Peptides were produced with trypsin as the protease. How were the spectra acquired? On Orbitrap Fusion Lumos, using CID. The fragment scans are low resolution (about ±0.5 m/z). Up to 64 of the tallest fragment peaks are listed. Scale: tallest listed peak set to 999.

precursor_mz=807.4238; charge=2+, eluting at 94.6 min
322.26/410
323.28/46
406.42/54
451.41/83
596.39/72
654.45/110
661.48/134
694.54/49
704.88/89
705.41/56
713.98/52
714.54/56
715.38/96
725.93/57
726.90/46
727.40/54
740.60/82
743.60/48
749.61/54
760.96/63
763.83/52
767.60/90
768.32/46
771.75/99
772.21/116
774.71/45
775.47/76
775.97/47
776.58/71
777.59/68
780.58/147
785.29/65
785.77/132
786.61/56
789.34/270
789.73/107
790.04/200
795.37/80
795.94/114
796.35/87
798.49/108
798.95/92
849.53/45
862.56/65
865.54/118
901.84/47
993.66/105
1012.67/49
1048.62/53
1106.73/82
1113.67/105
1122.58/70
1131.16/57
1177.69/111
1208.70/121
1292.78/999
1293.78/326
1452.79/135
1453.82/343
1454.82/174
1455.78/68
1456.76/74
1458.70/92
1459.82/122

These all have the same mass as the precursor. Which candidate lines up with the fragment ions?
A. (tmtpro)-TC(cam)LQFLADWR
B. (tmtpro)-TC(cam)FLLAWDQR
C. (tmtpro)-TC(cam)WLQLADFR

The peptide is (tmtpro)-TC(cam)WLQLADFR (C). The matched b and y ions number 3 for A, 5 for B and 11 for C.

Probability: 0.99
Labelled peaks:
- 1292.78: b8
- 322.26: y2
- 1293.78: b8 13C
- 1208.70: y9
- 865.54: b4
- 1177.69: b7
- 798.49: parent-H2O++
- 993.66: b5
- 1106.73: b6
- 862.56: y7
- 749.61: y6
- 406.42: b1
- 1048.62: y8